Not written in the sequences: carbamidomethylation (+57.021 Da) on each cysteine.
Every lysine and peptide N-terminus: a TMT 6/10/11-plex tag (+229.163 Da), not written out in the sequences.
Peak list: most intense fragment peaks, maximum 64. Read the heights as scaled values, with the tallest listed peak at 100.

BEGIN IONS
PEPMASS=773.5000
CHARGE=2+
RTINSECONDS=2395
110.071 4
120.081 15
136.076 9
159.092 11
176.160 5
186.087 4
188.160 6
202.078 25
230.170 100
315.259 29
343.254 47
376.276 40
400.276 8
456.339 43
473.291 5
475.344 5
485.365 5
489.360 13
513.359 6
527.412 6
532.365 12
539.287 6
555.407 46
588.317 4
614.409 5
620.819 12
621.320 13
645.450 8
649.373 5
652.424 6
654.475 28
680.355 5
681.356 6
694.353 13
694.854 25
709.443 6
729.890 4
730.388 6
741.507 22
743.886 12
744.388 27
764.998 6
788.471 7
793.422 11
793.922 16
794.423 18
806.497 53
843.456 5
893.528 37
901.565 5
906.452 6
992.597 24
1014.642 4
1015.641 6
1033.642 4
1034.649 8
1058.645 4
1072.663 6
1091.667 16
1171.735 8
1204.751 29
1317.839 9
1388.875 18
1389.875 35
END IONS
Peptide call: IGITSSILGVK 0.99
Modified residues: only the fixed ones; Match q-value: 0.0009
Ion assignments:
m/z 230.170: tag ion
m/z 343.254: b(1)
m/z 376.276: y(1)
m/z 315.259: a(1)
m/z 741.507: y(5)-NH3
m/z 532.365: y(3)
m/z 400.276: b(2)
m/z 645.450: y(4)
m/z 788.471: b(6)
m/z 513.359: b(3)
m/z 1015.641: y(8)-H2O
m/z 475.344: y(2)
m/z 485.365: a(3)
m/z 614.409: b(4)
m/z 1014.642: b(8)
m/z 1033.642: y(8)

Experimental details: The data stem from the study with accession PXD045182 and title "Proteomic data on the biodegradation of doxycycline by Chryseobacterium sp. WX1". The sample is from Chryseobacterium sp. P567. Conditions of this sample: strain: WX1; material: cells; time: 24 h; medium: doxycycline degradation medium. Proteins were subjected to digestion with trypsin. Mass spectrometer: Orbitrap Exploris 480. Fragmentation method: HCD.